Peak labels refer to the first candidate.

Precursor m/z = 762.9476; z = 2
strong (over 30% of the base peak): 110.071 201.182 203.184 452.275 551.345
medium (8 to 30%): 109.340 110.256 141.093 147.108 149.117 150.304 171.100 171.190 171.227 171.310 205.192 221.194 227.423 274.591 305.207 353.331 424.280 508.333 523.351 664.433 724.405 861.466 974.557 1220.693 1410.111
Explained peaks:
| m/z | ion |
|---|---|
| 508.333 | y2 +GK[iTRAQ8plex] |
| 724.405 | y4 +TD |
| 861.466 | y5 +H |
| 974.557 | y6 +L |
| 452.275 | b1 +[iTRAQ8plex]-F |
| 551.345 | b2 +V |
| 664.433 | b3 +L |
| 424.280 | a1 |
| 523.351 | a2 |
| 110.071 | H immonium |
| 305.207 | whole tag |
Call: [iTRAQ8plex]-FVLHTDGK[iTRAQ8plex]
ID confidence: 98%
Modifications: an iTRAQ 8-plex tag on the N-terminus and an iTRAQ 8-plex tag on K8; Chemical formula: C56[13C]14H113N17[15N]2O18; Cleavages seen: 5 of 7; Measured neutral mass: 1523.881 Da; Order not fixed by the main ion series: T5-D6, G7-K8

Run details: Species sampled: Capra hircus. Proteins were subjected to digestion with trypsin. Which instrument? Q Exactive HF.